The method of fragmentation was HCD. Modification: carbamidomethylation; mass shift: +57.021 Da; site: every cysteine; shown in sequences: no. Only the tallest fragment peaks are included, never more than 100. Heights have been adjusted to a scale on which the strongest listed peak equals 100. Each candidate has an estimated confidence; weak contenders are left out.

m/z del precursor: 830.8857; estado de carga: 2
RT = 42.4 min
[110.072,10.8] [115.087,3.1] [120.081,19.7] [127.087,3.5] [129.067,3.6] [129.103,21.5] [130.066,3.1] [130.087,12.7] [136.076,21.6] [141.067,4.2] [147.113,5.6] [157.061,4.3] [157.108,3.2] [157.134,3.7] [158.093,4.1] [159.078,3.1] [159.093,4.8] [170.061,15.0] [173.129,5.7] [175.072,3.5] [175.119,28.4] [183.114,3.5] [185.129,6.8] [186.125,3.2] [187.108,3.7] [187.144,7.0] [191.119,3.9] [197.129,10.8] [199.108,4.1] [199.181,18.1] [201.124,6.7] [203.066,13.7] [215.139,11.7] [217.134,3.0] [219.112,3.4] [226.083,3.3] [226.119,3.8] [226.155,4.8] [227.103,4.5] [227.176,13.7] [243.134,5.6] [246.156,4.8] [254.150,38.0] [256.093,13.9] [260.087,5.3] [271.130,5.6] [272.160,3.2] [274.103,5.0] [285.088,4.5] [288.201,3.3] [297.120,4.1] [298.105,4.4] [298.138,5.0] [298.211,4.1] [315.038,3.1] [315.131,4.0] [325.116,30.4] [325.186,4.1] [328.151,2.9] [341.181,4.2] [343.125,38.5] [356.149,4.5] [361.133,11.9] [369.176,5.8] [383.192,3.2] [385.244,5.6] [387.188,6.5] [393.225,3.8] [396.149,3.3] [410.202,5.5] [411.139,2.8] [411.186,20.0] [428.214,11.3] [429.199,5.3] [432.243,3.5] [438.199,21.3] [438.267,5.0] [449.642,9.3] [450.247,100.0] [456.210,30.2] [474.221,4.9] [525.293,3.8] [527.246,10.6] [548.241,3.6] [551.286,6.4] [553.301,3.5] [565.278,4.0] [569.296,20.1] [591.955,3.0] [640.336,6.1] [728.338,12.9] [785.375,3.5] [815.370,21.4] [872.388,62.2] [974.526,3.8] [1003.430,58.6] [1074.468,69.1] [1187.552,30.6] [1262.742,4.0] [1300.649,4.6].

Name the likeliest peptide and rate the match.
SDGTLLAMGSYDGFAR 99%

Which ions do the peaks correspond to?
120.08 = F immonium; 136.08 = Y immonium; 141.07 = internal-GT-H2O; 157.11 = y1-H2O; 157.13 = internal-LA-CO; 158.09 = y1-NH3; 159.08 = internal-GT; 175.07 = a2; 175.12 = y1; 185.13 = internal-LA; 187.14 = internal-TL-CO; 191.12 = internal-FA-CO; 197.13 = internal-TL-H2O; 199.18 = internal-LL-CO; 203.07 = b2; 215.14 = internal-TL; 219.11 = internal-FA; 227.18 = internal-LL; 246.16 = y2; 254.15 = internal-GTL-H2O; 256.09 = internal-DGT-H2O; 260.09 = b3; 272.16 = internal-GTL; 274.10 = internal-DGT; 298.21 = internal-LLA; 343.13 = b4-H2O; 361.13 = b4; 385.24 = internal-GTLL; 387.19 = internal-DGTL; 393.23 = y3; 450.25 = y4; 456.21 = b5-H2O; 474.22 = b5; 565.28 = y5; 569.30 = b6-H2O; 640.34 = b7-H2O; 728.34 = y6; 815.37 = y7; 872.39 = y8; 1003.43 = y9; 1074.47 = y10; 1187.55 = y11

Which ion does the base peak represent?
You are looking at y4 at m/z 450.247, which corresponds to the last 4 residues (GFAR), charge 1+.

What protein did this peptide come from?
F-box-like/WD repeat-containing protein TBL1Y (TBL1Y, Q9BQ87), residues 245 to 260.